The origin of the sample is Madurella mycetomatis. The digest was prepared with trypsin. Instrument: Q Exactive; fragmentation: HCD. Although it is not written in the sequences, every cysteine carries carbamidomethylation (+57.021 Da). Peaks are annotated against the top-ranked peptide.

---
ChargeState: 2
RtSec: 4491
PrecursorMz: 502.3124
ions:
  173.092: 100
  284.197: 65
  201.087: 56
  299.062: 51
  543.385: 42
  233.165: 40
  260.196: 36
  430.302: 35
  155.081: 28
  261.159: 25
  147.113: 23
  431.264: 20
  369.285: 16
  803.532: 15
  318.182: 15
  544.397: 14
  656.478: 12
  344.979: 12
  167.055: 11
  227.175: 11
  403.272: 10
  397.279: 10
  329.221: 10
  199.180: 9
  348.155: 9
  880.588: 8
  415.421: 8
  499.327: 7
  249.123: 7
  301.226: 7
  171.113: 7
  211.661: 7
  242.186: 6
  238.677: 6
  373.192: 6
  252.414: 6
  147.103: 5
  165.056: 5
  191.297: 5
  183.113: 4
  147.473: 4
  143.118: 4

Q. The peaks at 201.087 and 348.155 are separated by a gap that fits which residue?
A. The difference is 147.068, which corresponds to phenylalanine (F), residue mass 147.068.

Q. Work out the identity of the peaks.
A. 143.118 [int LG-28]; 147.113 [y1]; 171.113 [int LG]; 173.092 [a2]; 199.180 [int LL-28]; 201.087 [b2]; 227.175 [int LL]; 233.165 [int FL-28]; 242.186 [y2-18]; 260.196 [y2]; 261.159 [int FL]; 284.197 [int LLG]; 348.155 [b3]; 397.279 [int LLGL]; 430.302 [y4]; 431.264 [int FLLG]; 543.385 [y5]; 803.532 [y7]

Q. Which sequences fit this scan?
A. AEFLLGLLK
Probability: 99%
Other candidates: none in contention

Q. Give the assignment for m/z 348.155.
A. m/z 348.155 is labelled b3, which refers to the first 3 residues (AEF), charge 1+.

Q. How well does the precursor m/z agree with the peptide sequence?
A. Calculated m/z 502.3130 implies an error of -1.1 ppm.